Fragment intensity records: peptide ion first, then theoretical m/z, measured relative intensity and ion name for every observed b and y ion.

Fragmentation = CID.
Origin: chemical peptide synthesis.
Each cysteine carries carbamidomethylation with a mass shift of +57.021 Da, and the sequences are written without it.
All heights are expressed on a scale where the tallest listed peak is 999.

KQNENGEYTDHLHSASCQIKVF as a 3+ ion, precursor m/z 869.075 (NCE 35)
m=393.250 i=80 y3, m=397.715 i=20 y6^2, m=500.246 i=20 b4, m=506.334 i=40 y4, m=588.795 i=40 y10^2, m=614.289 i=20 b5,
m=645.337 i=80 y11^2, m=658.779 i=100 b11^2, m=671.311 i=40 b6, m=713.867 i=220 y12^2, m=715.321 i=60 b12^2, m=771.380 i=120 y13^2,
m=783.850 i=160 b13^2, m=794.423 i=40 y6, m=800.353 i=60 b7, m=821.904 i=40 y14^2, m=827.366 i=80 b14^2, m=881.455 i=40 y7,
m=903.436 i=60 y15^2, m=906.401 i=40 b16^2, m=952.492 i=20 y8, m=986.416 i=80 b17^2, m=996.468 i=60 y17^2, m=1039.524 i=120 y9,
m=1050.445 i=420 b18^2, m=1053.489 i=100 y18^2, m=1106.987 i=999 b19^2, m=1171.035 i=120 b20^2, m=1175.032 i=200 y20^2, m=1176.583 i=160 y10,
m=1179.491 i=140 b10, m=1239.061 i=120 y21^2, m=1289.667 i=40 y11, m=1429.634 i=40 b12

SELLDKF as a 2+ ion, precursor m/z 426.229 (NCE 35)
m=166.086 i=190 y1, m=217.082 i=549 b2, m=261.650 i=10 y4^2, m=294.181 i=40 y2, m=318.192 i=40 y5^2, m=330.166 i=280 b3,
m=343.690 i=20 b6^2, m=382.713 i=30 y6^2, m=409.208 i=270 y3, m=443.250 i=100 b4, m=522.292 i=440 y4, m=558.277 i=100 b5,
m=635.376 i=999 y5, m=686.372 i=280 b6

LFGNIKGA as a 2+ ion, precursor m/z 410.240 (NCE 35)
m=147.076 i=30 y2, m=261.160 i=340 b2, m=275.171 i=50 y3, m=318.181 i=20 b3, m=353.698 i=40 y7^2, m=365.716 i=40 b7^2,
m=388.255 i=90 y4, m=432.224 i=20 b4, m=502.298 i=20 y5, m=545.308 i=10 b5, m=559.320 i=999 y6, m=673.403 i=30 b6,
m=706.388 i=120 y7, m=730.425 i=10 b7

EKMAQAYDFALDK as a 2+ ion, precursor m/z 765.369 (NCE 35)
m=258.145 i=45 b2, m=262.140 i=91 y2, m=375.224 i=91 y3, m=389.185 i=227 b3, m=446.261 i=136 y4, m=460.222 i=136 b4,
m=571.280 i=91 y10^2, m=588.281 i=91 b5, m=593.329 i=726 y5, m=659.318 i=91 b6, m=692.316 i=45 b12^2, m=700.848 i=272 y12^2,
m=708.356 i=272 y6, m=822.381 i=45 b7, m=871.420 i=636 y7, m=937.408 i=409 b8, m=942.457 i=999 y8, m=1070.515 i=500 y9,
m=1084.477 i=45 b9, m=1141.552 i=772 y10, m=1155.514 i=91 b10, m=1268.598 i=182 b11, m=1272.593 i=818 y11, m=1383.625 i=182 b12

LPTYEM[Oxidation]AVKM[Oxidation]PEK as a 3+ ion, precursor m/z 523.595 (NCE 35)
m=211.144 i=73 b2, m=483.243 i=36 y8^2, m=547.765 i=73 y9^2, m=629.296 i=218 y10^2, m=647.315 i=91 b11^2, m=648.339 i=91 y5,
m=679.820 i=999 y11^2, m=711.836 i=36 b12^2, m=728.347 i=781 y12^2

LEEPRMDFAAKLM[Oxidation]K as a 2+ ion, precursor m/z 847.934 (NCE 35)
m=407.232 i=133 y3, m=535.327 i=67 y4, m=606.364 i=133 y5, m=662.349 i=999 y11^2, m=701.363 i=400 b12^2, m=726.871 i=533 y12^2,
m=774.881 i=266 b13^2, m=824.470 i=333 y7, m=871.398 i=533 b7, m=1018.466 i=133 b8, m=1089.503 i=200 b9, m=1160.541 i=400 b10,
m=1288.635 i=400 b11, m=1401.719 i=200 b12

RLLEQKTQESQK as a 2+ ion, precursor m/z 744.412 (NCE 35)
m=270.192 i=45 b2, m=275.171 i=68 y2, m=362.203 i=409 y3, m=383.277 i=227 b3, m=491.246 i=204 y4, m=499.293 i=45 b8^2,
m=512.319 i=908 b4, m=563.814 i=159 b9^2, m=607.330 i=114 b10^2, m=619.305 i=182 y5, m=640.378 i=749 b5, m=666.362 i=114 y11^2,
m=671.360 i=999 b11^2, m=720.352 i=431 y6, m=768.473 i=726 b6, m=848.447 i=114 y7, m=869.520 i=272 b7, m=976.506 i=295 y8,
m=997.579 i=340 b8, m=1105.548 i=68 y9, m=1126.621 i=931 b9, m=1213.654 i=204 b10, m=1331.717 i=45 y11, m=1341.712 i=68 b11

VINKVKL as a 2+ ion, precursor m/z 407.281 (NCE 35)
m=213.160 i=75 b2, m=301.205 i=50 y5^2, m=327.203 i=25 b3, m=341.734 i=50 b6^2, m=357.747 i=999 y6^2, m=359.265 i=25 y3,
m=554.366 i=25 b5, m=601.403 i=250 y5, m=682.461 i=25 b6, m=714.487 i=25 y6

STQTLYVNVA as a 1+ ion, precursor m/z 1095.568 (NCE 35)
m=565.298 i=20 y5, m=694.341 i=50 b6, m=793.409 i=130 b7, m=907.452 i=100 b8, m=1006.520 i=999 b9

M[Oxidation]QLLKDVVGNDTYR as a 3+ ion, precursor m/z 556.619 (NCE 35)
m=175.119 i=20 y1, m=276.101 i=110 b2, m=277.632 i=20 y4^2, m=334.654 i=40 y5^2, m=338.182 i=70 y2, m=363.164 i=80 y6^2,
m=373.199 i=50 b6^2, m=389.185 i=140 b3, m=412.698 i=190 y7^2, m=422.733 i=230 b7^2, m=439.230 i=230 y3, m=462.233 i=10 y8^2,
m=472.268 i=230 b8^2, m=500.778 i=70 b9^2, m=502.269 i=140 b4, m=519.746 i=20 y9^2, m=583.794 i=60 y10^2, m=615.313 i=70 b11^2,
m=630.364 i=20 b5, m=640.336 i=320 y11^2, m=665.837 i=20 b12^2, m=668.300 i=240 y5, m=696.878 i=529 y12^2, m=725.321 i=999 y6,
m=745.391 i=80 b6, m=747.369 i=10 b13^2, m=760.907 i=50 y13^2, m=824.390 i=230 y7, m=844.460 i=310 b7, m=923.458 i=10 y8,
m=943.528 i=110 b8, m=1000.550 i=30 b9, m=1038.485 i=10 y9

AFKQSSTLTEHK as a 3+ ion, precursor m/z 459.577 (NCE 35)
m=147.113 i=53 y1, m=207.111 i=53 y3^2, m=219.113 i=184 b2, m=257.635 i=131 y4^2, m=281.653 i=26 b5^2, m=284.172 i=158 y2,
m=314.177 i=184 y5^2, m=325.169 i=53 b6^2, m=347.208 i=53 b3, m=364.701 i=237 y6^2, m=375.693 i=105 b7^2, m=408.217 i=53 y7^2,
m=413.214 i=158 y3, m=432.235 i=263 b8^2, m=451.733 i=210 y8^2, m=475.266 i=53 b4, m=482.759 i=26 b9^2, m=514.262 i=946 y4,
m=515.762 i=289 y9^2, m=547.280 i=53 b10^2, m=562.298 i=184 b5, m=579.809 i=999 y10^2, m=615.809 i=342 b11^2, m=627.346 i=447 y5,
m=649.330 i=368 b6, m=653.344 i=237 y11^2, m=728.394 i=210 y6, m=750.378 i=184 b7, m=815.426 i=26 y7

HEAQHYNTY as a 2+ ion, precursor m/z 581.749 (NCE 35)
m=182.081 i=30 y1, m=267.109 i=170 b2, m=283.129 i=140 y2, m=302.135 i=60 b5^2, m=338.146 i=40 b3, m=383.667 i=160 b6^2,
m=397.172 i=60 y3, m=440.688 i=999 b7^2, m=466.204 i=140 b4, m=491.212 i=679 b8^2, m=560.235 i=100 y4, m=603.263 i=320 b5,
m=697.294 i=120 y5, m=766.327 i=360 b6, m=825.353 i=20 y6, m=880.370 i=170 b7, m=896.390 i=220 y7, m=1025.432 i=90 y8

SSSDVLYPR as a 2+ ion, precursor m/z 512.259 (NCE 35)
m=175.119 i=90 y1, m=272.172 i=559 y2, m=324.197 i=20 y5^2, m=377.130 i=70 b4, m=381.711 i=20 y6^2, m=435.235 i=999 y3,
m=468.743 i=100 y8^2, m=476.199 i=549 b5, m=548.319 i=799 y4, m=589.283 i=619 b6, m=647.388 i=130 y5, m=752.346 i=300 b7,
m=762.414 i=60 y6, m=849.399 i=220 b8

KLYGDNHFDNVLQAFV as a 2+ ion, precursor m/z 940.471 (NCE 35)
m=464.250 i=20 y4, m=577.298 i=60 b5, m=652.325 i=50 y11^2, m=691.341 i=10 b6, m=708.849 i=80 b12^2, m=709.839 i=20 y12^2,
m=772.878 i=330 b13^2, m=790.446 i=40 y7, m=808.397 i=729 b14^2, m=828.400 i=40 b7, m=876.423 i=20 y15^2, m=881.931 i=999 b15^2,
m=905.473 i=20 y8, m=975.468 i=30 b8, m=1090.495 i=60 b9, m=1204.538 i=20 b10, m=1303.607 i=140 b11, m=1416.691 i=120 b12,
m=1475.691 i=10 y13, m=1544.749 i=10 b13, m=1615.786 i=10 b14